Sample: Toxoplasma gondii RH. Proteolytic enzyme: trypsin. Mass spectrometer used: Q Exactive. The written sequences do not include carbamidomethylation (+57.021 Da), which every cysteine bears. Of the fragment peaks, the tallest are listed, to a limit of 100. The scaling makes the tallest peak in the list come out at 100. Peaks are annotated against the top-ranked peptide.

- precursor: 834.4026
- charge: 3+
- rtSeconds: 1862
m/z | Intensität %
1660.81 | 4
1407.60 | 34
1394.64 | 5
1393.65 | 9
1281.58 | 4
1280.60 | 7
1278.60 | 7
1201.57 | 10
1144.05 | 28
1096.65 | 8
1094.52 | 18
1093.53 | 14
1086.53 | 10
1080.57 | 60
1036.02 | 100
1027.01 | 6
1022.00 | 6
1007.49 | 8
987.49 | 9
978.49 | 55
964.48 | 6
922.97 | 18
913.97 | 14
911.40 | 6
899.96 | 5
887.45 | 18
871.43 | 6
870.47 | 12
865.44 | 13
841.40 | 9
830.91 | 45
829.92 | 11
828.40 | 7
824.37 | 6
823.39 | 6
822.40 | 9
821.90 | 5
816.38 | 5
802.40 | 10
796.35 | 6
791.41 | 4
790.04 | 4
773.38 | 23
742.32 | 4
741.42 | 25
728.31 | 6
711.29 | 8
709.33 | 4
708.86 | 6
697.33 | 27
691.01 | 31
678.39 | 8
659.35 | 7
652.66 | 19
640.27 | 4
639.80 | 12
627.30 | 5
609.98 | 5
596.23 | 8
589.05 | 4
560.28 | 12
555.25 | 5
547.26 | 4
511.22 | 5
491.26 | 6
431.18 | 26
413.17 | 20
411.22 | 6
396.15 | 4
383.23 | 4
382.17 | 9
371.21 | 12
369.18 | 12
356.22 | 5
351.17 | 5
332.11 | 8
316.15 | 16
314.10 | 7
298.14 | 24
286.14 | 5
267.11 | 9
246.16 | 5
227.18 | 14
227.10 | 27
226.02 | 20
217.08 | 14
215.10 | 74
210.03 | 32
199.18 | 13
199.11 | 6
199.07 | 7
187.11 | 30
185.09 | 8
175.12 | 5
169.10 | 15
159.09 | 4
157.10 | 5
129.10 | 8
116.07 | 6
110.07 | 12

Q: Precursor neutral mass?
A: 2500.186 Da, which is the difference m/z − 1.00728 multiplied by 3.

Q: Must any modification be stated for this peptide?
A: None to report.

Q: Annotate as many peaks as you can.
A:
116.07,y1 +P
382.17,y3 +HE
511.22,y4 +E
711.29,y6 +AE
824.37,y7 +I
911.40,y8 +S
1393.65,y12
697.33,y12(2+)
802.40,y14(2+) +PL
1660.81,y15 +G
830.91,y15(2+)
887.45,y16(2+) +L
922.97,y17(2+) +A
987.49,y18(2+) +E
1036.02,y19(2+) +P
1093.53,y20(2+) +D
1144.05,y21(2+) +T
1201.57,y22(2+) +D
215.10,b2 +VD
316.15,b3 +T
431.18,b4 +D
728.31,b7 +PEA
841.40,b8 +L
227.10,y2-18
1278.60,y11-18
639.80,y11-18(2+)
821.90,y15-18(2+)
822.40,y15-17(2+)
913.97,y17-18(2+)
978.49,y18-18(2+)
1027.01,y19-18(2+)
298.14,b3-18
413.17,b4-18
187.11,a2
828.40,precursor-18(3+)
199.07,int DT-18
217.08,int DT
267.11,int EH
314.10,int DTD-18
332.11,int DTD
396.15,int EEH
411.22,int PEAL
110.07,imm(H)

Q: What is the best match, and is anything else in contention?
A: VDTDPEALGPLPEKQSIAEEHEP, confident, 99%

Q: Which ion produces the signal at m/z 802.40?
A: At m/z 802.40 the ion is y14(2+), which denotes the last 14 residues (PLPEKQSIAEEHEP), charge 2+.

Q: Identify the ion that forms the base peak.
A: m/z 1036.02 corresponds to y19(2+), i.e. the last 19 residues (PEALGPLPEKQSIAEEHEP), charge 2+.

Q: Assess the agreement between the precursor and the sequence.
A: The deviation from the calculated m/z of 834.4063 is -4.4 ppm.